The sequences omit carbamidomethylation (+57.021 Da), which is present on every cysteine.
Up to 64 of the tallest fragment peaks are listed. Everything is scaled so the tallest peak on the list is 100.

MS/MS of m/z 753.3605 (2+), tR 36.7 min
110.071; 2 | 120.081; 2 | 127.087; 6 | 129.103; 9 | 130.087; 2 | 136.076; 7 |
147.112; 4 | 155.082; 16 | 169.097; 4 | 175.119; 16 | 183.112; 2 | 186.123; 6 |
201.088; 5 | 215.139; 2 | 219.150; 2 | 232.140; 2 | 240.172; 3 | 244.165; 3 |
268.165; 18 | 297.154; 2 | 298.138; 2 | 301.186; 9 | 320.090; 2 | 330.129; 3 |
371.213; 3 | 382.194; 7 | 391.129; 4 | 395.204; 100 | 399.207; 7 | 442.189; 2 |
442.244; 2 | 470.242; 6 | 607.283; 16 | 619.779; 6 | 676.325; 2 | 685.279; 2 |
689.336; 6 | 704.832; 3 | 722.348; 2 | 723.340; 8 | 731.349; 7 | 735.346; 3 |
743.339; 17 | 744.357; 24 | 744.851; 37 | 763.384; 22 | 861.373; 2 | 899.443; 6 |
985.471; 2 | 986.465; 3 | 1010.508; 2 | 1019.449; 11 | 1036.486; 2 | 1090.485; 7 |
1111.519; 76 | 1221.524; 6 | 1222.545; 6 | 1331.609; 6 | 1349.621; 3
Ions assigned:
- 175.12: y1
- 232.14: y2
- 395.20: y3
- 607.28: y5
- 763.38: y6
- 1036.49: y9
- 619.78: y11++
- 676.33: y12++
- 704.83: y13++
- 155.08: b2
- 268.17: b3
- 399.21: b4
- 470.24: b5
- 743.34: b8
- 899.44: b9
- 1111.52: b11
- 1331.61: b13
- 1019.45: y9-NH3
- 1090.49: y10-NH3
- 1221.52: y11-NH3
- 127.09: a2
- 240.17: a3
- 371.21: a4
- 744.36: precursor-H2O++
- 744.85: precursor-NH3++
- 136.08: Y immonium
Candidates:
* PGIMAGTDRPDYGR (0.99)
Modified residues: none | Formula: C63H100N20O21S | Monoisotopic mass: 1504.7093 Da | Precursor error: -1.9 ppm | Matched intensity: 77% | Bond coverage: 10 of 13 | Source protein: K(+)-insensitive pyrophosphate-energized proton pump (hppA, A0ABX6EN50) | Observed mass: 1504.706 Da | Order taken from the database: G6-D8, P10-D11

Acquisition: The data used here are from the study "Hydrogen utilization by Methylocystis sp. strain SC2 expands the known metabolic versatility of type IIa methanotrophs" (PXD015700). Sample origin: Methylocystis hydrogenophila. Recorded for this sample: strain: SC2; material: cells. Proteolysis was carried out with trypsin. MS/MS acquired on Q Exactive.